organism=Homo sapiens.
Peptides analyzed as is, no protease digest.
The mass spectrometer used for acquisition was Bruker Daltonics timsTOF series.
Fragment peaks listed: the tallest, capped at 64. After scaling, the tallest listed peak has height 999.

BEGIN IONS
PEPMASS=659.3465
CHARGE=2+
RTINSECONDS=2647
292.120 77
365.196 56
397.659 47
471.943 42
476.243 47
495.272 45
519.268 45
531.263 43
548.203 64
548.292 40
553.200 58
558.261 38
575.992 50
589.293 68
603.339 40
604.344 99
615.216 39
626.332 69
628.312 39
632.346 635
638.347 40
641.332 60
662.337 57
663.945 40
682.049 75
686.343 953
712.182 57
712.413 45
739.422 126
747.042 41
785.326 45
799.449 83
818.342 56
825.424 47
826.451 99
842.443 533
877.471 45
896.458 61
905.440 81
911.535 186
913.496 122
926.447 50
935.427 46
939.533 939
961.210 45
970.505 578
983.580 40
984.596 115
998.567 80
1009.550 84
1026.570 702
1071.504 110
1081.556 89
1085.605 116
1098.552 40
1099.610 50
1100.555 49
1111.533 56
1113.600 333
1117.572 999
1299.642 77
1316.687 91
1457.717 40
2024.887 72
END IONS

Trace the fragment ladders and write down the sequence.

A precursor at m/z 659.3465 with charge 2+ means a neutral mass of 1316.678 Da.

From the C-terminus, the y series, with water plus one proton (19.018) as its origin:
y? 589.293: +570.275 = a gap, not read here
y? 686.343: +97.050 = P
y? 842.443: +156.100 = R
y? 970.505: +128.062 = Q
y? 1117.572: +147.067 = F
Remainder from the last y ion to MH+: 200.11 = perhaps L/I + S, or T + V (order unknown)

b ions read from the N-terminal end; the starting point is a proton (1.007):
b? 476.243: +475.236 = a gap, not read here
b? 632.346: +156.103 = R
b? 826.451: +194.105 = a mass that would fit P + P
b? 939.533: +113.082 = L/I
b? 1026.570: +87.037 = S
b? 1113.600: +87.030 = S
Last b ion to whole peptide (MH+, less water): 186.08 = W

Given the precursor mass, the b ion at 826.451 and the y ion at 589.293 break bonds that are 97.05 apart: P

What the steps support is <200.11>FQRPPLSSW; they leave the rest open. Each L may be isoleucine.

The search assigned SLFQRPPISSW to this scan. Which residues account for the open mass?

- SL: calculated 200.116, observed 200.11
Total: 1316.688 Da calculated, 1316.678 Da from the precursor.

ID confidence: 99%
Fragment assignments: b6^2 (365.196), b4 (476.243), b10-H2O^2 (548.292), y5 (589.293), a5 (604.344), b5 (632.346), y6 (686.343), y7-NH3 (825.424), b7 (826.451), y7 (842.443), a8 (911.535), b8 (939.533), y8 (970.505), a9 (998.567), b9-NH3 (1009.550), b9 (1026.570), a10 (1085.605), y9-NH3 (1100.555), b10 (1113.600), y9 (1117.572)